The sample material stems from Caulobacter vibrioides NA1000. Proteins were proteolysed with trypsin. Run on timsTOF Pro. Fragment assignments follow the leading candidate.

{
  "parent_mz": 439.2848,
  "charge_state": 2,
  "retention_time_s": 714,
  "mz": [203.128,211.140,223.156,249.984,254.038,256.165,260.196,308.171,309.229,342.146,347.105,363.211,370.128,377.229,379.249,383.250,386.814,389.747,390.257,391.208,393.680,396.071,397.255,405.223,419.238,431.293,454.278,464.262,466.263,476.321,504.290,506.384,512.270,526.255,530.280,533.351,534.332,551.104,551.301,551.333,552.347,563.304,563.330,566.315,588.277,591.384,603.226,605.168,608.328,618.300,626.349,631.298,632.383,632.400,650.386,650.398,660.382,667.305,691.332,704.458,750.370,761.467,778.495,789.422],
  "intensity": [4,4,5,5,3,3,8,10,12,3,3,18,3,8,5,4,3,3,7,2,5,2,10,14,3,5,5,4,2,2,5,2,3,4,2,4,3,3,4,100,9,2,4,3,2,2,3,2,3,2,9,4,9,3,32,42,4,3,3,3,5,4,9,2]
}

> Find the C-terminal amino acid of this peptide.
K = lysine.

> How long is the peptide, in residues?
The peptide has 8 residues.

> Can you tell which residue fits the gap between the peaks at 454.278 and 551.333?
Observed 97.055, residue mass 97.053, matched to proline (P).

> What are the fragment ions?
260.196 y2 +IK, 397.255 y3 +H, 454.278 y4 +G, 551.333 y5 +P, 650.398 y6 +V, 778.495 y7 +K, 389.747 y7^2, 761.467 y7-NH3, 211.140 b2-NH3, 309.229 b3-H2O, 308.171 int(GHI), 391.208 int(VPGH), 405.223 int(PGHI)

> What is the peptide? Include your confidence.
VKVPGHIK (99%)

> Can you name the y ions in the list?
y2, y3, y4, y5, y6 and y7.

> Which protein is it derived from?
thioredoxin-dependent peroxiredoxin (CCNA_01947, A0A0H3CAR2), residues 136 to 143.